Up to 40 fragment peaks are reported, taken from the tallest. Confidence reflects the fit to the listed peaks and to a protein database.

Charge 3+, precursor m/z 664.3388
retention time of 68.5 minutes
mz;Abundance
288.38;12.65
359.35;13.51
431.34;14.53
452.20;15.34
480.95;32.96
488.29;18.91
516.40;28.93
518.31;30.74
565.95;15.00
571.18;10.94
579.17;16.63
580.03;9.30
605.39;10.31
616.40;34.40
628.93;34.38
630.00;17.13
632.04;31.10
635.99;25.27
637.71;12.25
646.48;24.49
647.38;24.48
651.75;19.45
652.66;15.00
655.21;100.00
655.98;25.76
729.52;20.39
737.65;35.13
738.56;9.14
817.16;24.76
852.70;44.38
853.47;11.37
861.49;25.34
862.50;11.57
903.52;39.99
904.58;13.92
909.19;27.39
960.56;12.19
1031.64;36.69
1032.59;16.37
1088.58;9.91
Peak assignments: y2 = 288.38, y3 = 359.35, y4 = 488.29, y5 = 616.40, y6 = 729.52, y7 = 903.52, y8 = 1031.64, y8++ = 516.40, y9++ = 565.95, y12++ = 737.65, b5 = 518.31, b6 = 605.39, b8 = 861.49, b8++ = 431.34, b9 = 960.56, b9++ = 480.95, b10 = 1088.58, b11++ = 632.04, b14++ = 817.16, b15++ = 852.70, b16++ = 909.19, b8 M+1 = 862.50, y7 M+1 = 904.58, y8 M+1 = 1032.59
Match: M(ox)LSAVSQQVQC(pam)IQEALR [strong]
Formula: C82H143N25O28S2
Error: -1.5 ppm
Intensity explained: 60%
Backbone bonds with an ion: 11 of 16
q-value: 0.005
From protein: Cytoplasmic dynein 1 heavy chain 1 (Dync1h1, Q9JHU4)
Protein positions: 1965-1981
Residues whose order the peaks leave open: M1-V5

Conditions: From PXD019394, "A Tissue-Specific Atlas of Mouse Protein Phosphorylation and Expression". The sample derives from Mus musculus. Proteolysis was carried out with trypsin. The spectra come from LTQ Orbitrap, and fragmentation was by CID. MS2 resolution: low (0.5 m/z tolerance).